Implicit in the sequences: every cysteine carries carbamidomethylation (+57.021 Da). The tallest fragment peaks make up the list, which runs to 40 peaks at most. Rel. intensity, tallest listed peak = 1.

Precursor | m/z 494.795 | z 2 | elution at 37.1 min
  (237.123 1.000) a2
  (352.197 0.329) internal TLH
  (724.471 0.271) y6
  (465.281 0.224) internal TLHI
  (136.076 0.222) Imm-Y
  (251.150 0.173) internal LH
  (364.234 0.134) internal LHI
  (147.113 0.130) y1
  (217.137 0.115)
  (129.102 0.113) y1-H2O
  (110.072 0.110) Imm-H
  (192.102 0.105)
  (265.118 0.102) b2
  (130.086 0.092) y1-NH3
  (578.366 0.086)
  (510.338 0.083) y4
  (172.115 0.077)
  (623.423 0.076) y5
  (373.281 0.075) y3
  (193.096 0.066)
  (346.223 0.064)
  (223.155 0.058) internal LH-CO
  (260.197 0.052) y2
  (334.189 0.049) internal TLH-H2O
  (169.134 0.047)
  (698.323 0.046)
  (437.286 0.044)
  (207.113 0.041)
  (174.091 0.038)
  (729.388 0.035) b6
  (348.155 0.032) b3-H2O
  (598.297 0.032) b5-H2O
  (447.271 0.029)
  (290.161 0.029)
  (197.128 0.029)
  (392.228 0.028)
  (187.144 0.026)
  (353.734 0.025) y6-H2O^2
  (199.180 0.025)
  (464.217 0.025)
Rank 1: TYTLHIIK, 0.99
Mods: none; Formula: C47H77N11O12; Calculated monoisotopic mass: 987.5753 Da; Share of listed intensity explained: 79%; Bond coverage: 6 of 7; From protein: Pregnancy-specific beta-1-glycoprotein 9 (PSG9, Q00887); Residues: 119-126; Stretches of unproven order: T1-Y2

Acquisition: Source species: Homo sapiens. Peptides were fragmented with HCD.